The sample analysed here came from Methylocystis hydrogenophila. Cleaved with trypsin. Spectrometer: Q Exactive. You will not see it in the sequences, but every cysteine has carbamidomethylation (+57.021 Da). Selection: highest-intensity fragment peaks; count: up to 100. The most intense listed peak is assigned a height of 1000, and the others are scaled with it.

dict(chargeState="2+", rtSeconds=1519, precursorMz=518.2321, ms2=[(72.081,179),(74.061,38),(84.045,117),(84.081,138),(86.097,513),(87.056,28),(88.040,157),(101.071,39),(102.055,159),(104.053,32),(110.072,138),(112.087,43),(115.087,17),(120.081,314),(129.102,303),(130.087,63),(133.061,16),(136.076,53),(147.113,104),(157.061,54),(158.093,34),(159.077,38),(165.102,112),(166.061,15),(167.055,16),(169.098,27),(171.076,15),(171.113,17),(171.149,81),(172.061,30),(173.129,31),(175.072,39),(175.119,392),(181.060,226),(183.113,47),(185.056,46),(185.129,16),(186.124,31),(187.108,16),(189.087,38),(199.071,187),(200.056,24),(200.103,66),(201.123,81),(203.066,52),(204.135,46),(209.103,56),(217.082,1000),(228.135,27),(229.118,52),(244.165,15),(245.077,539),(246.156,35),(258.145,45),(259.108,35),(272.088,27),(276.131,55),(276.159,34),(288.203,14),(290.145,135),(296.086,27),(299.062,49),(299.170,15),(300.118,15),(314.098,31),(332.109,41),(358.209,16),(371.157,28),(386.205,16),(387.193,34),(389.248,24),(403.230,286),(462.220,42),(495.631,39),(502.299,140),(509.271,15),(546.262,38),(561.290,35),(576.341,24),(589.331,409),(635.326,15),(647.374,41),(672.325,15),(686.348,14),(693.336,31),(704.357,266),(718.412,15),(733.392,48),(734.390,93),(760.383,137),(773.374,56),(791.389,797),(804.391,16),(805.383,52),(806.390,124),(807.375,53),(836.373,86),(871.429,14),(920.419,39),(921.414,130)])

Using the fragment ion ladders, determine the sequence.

The neutral mass of the precursor (m/z 518.2321, 2+) is 1034.450 Da.

Stepping through the y ions from the C-terminus, beginning from water plus a proton (19.018):
y1 175.119: +156.101 = R
y2 290.145: +115.026 = D
y3 403.230: +113.085 = L/I
y4 502.299: +99.069 = V
y5 589.331: +87.032 = S
y6 704.357: +115.026 = D
y7 791.389: +87.032 = S
MH+ exceeds the last y ion by 244.07, corresponding to tentatively D + E, order unknown

For the b series, read from the N-terminus and start from a proton (1.007):
b2 245.077: +244.070 = tentatively D + E, or M(+15.99) + P, order unknown
b3 332.109: +87.032 = S

Reading, N- to C-terminus: (244.070 Da)SDSVLDR (unresolved stretches are given as masses). L = Leu or Ile.

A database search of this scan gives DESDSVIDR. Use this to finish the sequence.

Gap 244.070 -> DE (244.070)
Its calculated mass is 1034.452 Da, and the precursor gives 1034.450.

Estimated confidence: firm
Fragment assignments:
immonium V	72.081
immonium E-H2O	84.045
immonium L/I	86.097
a(1)	88.040
immonium E	102.055
immonium R-NH3	112.087
y(1)-NH3	158.093
int SV-H2O	169.098
int SD-CO	175.072
y(1)	175.119
int SD-H2O	185.056
int SV	187.108
int ID-CO	201.123
int SD	203.066
a(2)	217.082
int ID	229.118
b(2)	245.077
y(2)	290.145
b(3)-H2O	314.098
b(3)	332.109
y(3)-NH3	386.205
y(7)-H2O(2+)	387.193
y(3)	403.230
y(4)	502.299
y(5)	589.331
y(6)-H2O	686.348
y(6)	704.357
y(7)-H2O	773.374
y(7)	791.389